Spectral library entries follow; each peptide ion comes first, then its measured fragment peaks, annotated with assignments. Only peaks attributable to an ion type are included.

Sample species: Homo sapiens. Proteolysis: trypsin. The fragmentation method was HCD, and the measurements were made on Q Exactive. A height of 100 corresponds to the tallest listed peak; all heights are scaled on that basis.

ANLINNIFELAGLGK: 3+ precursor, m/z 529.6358
120.081 [100] "immonium F"
129.102 [50] "y1-H2O"
143.118 [8] "int. GL-CO"
147.113 [18] "y1"
171.114 [8] "int. GL"
186.087 [51] "b2"
199.180 [16] "int. LI-CO"
204.134 [33] "y2"
227.175 [9] "int. LI"
228.135 [10] "int. NL"
229.094 [9] "int. NN"
277.118 [14] "int. FE"
299.172 [30] "b3"
342.177 [12] "int. INN"
374.240 [33] "y4"
445.276 [34] "y5"
558.363 [26] "y6"
623.320 [11] "b6-NH3"
640.345 [13] "b6"
669.396 [7] "y7-H2O"
687.405 [9] "y7"
834.470 [15] "y8"
Certainty: confident, 99%

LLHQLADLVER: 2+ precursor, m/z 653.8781
101.071 [18] "immonium Q"
102.055 [15] "immonium E"
110.072 [100] "immonium H"
158.092 [8] "y1-NH3"
175.119 [44] "y1"
199.180 [13] "a2"
364.234 [20] "b3"
379.209 [7] "int. LHQ"
516.312 [21] "y4"
540.793 [27] "y9++"
631.343 [7] "y5"
702.379 [21] "y6"
815.461 [38] "y7"
925.513 [7] "y8-H2O"
926.495 [13] "y8-NH3"
943.517 [38] "y8"
1080.579 [11] "y9"
Certainty: confident, 99%

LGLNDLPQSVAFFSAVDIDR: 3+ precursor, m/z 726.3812
171.113 [16] "b2"
175.119 [100] "y1"
343.162 [9] "int. LND"
403.229 [25] "y3"
518.257 [10] "y4"
617.325 [19] "y5"
688.362 [20] "y6"
775.396 [54] "y7"
922.457 [27] "y8"
938.492 [10] "b9"
1069.533 [22] "y9"
1140.557 [14] "y10"
Certainty: confident, 99%